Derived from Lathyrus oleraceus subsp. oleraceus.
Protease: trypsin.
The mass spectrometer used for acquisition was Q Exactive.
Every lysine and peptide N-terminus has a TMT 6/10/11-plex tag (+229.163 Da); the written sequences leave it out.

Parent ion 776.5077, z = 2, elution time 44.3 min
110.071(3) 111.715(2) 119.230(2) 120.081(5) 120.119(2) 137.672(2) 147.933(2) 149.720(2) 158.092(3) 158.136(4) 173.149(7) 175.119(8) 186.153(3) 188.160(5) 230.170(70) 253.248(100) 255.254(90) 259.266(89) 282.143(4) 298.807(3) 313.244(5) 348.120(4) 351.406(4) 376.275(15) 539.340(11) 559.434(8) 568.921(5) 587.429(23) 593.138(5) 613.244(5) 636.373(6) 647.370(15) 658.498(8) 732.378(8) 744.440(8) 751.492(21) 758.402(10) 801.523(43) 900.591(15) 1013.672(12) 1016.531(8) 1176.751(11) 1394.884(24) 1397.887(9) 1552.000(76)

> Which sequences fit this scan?
KVDVIYK
Certainty: highly likely
Other candidates: none in contention

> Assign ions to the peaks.
intact tag (230.170), y1 (376.275), y2 (539.340), a1 (559.434), b1 (587.429), a2 (658.498), y4 (751.492), b3 (801.523), b4 (900.591), b5 (1013.672), b6 (1176.751), precursor (1552.000)

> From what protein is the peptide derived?
Ribosome-recycling factor, chloroplastic (KIW84_061683, A0A9D4W348, Pisum sativum), residues 252 to 258.

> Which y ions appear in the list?
y1, y2 and y4.

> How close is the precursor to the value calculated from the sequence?
The expected m/z is 776.5075, making the error +0.3 ppm.